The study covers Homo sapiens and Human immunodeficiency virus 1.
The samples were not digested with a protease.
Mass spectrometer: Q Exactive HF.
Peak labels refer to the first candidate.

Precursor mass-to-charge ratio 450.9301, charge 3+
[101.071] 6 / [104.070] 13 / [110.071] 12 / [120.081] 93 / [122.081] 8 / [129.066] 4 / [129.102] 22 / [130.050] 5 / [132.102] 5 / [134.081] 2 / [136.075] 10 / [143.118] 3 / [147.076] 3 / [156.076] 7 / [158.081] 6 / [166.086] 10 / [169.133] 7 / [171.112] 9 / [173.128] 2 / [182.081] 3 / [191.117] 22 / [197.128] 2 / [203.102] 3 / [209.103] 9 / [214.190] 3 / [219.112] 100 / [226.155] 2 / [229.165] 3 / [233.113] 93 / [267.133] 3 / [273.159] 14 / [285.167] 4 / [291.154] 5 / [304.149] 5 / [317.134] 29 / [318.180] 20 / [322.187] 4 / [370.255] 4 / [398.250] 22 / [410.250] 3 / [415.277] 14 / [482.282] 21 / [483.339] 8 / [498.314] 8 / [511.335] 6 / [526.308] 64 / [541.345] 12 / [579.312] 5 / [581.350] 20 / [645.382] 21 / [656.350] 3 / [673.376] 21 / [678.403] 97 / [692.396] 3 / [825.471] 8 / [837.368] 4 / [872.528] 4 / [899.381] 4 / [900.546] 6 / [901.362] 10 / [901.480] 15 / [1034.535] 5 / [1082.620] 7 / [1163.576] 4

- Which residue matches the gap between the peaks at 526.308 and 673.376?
  Delta = 147.068; match: phenylalanine (F) (residue mass 147.068).

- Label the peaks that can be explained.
  101.07 -> imm Q, 110.07 -> imm H, 120.08 -> imm F, 129.07 -> int AG, 134.08 -> b3-H2O^2, 143.12 -> int GL-CO, 156.08 -> y1, 169.13 -> int PV-CO, 171.11 -> int GL, 191.12 -> b4-NH3^2, 197.13 -> int PV, 285.17 -> b3, 370.26 -> a4, 398.25 -> b4, 410.25 -> int PVGR, 482.28 -> y4, 498.31 -> a5, 526.31 -> b5, 581.35 -> y5, 645.38 -> a6, 656.35 -> b6-NH3, 673.38 -> b6, 678.40 -> y6, 825.47 -> y7, 1082.62 -> b10

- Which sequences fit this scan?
  RAGLQFPVGRIH
P(correct): 99%

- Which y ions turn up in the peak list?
  y1, y4, y5, y6 and y7.